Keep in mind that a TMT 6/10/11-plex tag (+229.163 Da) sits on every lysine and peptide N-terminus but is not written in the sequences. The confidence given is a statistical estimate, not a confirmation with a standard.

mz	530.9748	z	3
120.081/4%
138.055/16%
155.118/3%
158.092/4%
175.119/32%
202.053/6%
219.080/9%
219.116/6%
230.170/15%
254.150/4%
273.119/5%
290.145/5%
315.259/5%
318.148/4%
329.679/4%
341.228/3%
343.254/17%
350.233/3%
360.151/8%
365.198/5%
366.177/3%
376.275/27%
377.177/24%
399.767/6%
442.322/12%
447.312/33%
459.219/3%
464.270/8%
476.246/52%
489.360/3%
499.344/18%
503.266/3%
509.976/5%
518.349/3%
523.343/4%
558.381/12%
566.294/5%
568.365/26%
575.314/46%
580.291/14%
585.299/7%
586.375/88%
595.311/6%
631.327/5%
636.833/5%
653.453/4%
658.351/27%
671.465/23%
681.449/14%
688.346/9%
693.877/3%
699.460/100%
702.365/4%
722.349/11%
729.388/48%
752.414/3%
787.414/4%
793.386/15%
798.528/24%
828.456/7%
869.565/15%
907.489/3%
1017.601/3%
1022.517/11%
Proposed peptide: LVGSLVAM[Oxidation]VVSDR - high
Modifications: oxidation on M8; Elemental formula: C66[13C]4H124N17[15N]O21S; Calculated monoisotopic mass: 1589.9014 Da; Backbone bonds with an ion: 12 of 12; Protein: LD43650p (Mtch, Q9V3Y4); Species: Drosophila melanogaster; Stretches of unproven order: none
Marked peaks: 158.092 y1-NH3; 175.119 y1; 219.080 int AM[Oxidation]; 230.170 whole tag; 273.119 y2-NH3; 290.145 y2; 315.259 a1; 318.148 int VAM[Oxidation]; 343.254 b1; 360.151 y3-NH3; 377.177 y3; 442.322 b2; 459.219 y4-NH3; 476.246 y4; 499.344 b3; 558.381 a4; 566.294 y11-H2O++; 568.365 b4-H2O; 575.314 y5; 586.375 b4; 658.351 y6-CH4SO; 671.465 a5; 681.449 b5-H2O; 699.460 b5; 722.349 y6; 729.388 y7-CH4SO; 793.386 y7; 798.528 b6; 828.456 y8-CH4SO; 869.565 b7

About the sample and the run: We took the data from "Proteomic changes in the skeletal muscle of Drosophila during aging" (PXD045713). The sample originates from Drosophila melanogaster. The sample: run type: fraction series; strain: w1118; material: thorax (skeletal muscle), male; mixed conditions: age 1 week and 8 weeks; fraction: 14. The digesting enzyme was trypsin. The instrument was Orbitrap Fusion, and the fragmentation method was HCD.